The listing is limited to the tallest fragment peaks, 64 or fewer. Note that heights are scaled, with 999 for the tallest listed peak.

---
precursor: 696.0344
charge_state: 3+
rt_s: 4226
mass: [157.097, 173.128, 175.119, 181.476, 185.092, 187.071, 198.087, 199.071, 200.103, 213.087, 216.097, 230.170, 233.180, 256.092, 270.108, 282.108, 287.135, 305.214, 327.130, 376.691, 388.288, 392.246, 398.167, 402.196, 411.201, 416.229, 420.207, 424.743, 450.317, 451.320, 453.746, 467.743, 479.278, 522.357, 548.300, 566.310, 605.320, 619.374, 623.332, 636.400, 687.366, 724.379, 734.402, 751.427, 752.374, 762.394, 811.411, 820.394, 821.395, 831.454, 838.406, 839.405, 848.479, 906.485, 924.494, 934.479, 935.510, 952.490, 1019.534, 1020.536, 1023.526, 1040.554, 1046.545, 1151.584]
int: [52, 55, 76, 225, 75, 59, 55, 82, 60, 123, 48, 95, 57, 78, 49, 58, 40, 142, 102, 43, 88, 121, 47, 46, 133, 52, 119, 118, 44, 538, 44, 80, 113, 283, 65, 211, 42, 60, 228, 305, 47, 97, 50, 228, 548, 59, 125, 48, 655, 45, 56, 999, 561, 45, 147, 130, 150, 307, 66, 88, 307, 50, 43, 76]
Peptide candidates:
  [+304.2071]-SSSGESLAQSPDNAK[+304.2071] (very strong, 99%)
Modified residues: a TMTpro tag on the N-terminus and a TMTpro tag on K15; Formula: C74[13C]14H146N20[15N]4O33; Bonds covered: 14 of 14; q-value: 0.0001; Organism: Mus musculus; Precursor neutral mass: 2085.081 Da
Interpreted peaks: 157.097 (internal-SP-CO), 185.092 (internal-SP), 187.071 (internal-GE), 198.087 (internal-QS-H2O), 200.103 (internal-AQ), 213.087 (internal-PD), 216.097 (internal-QS), 287.135 (internal-AQS), 305.214 (whole tag), 327.130 (internal-PDN), 392.246 (b1), 398.167 (internal-PDNA), 416.229 (y5-NH3 2+), 424.743 (y5 2+), 451.320 (y1), 479.278 (b2), 522.357 (y2), 548.300 (b3-H2O), 566.310 (b3), 605.320 (b4-H2O), 619.374 (y3-NH3), 623.332 (b4), 636.400 (y3), 724.379 (a5), 734.402 (y4-NH3), 751.427 (y4), 752.374 (b5), 811.411 (a6), 821.395 (b6-H2O), 831.454 (y5-NH3), 839.405 (b6), 848.479 (y5), 924.494 (a7), 934.479 (b7-H2O), 935.510 (y6), 952.490 (b7), 1023.526 (b8), 1046.545 (y7-NH3), 1151.584 (b9)

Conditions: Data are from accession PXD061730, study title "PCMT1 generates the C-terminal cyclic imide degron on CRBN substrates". Species listed for the study: Homo sapiens and Mus musculus. Conditions of this sample: run type: fraction series; material: hippocampus; tmt channels: wild type and Crbn knockout mice (4 each); fraction: 14. Digestion protease: trypsin. The spectra come from Orbitrap Eclipse, and fragmentation was by HCD.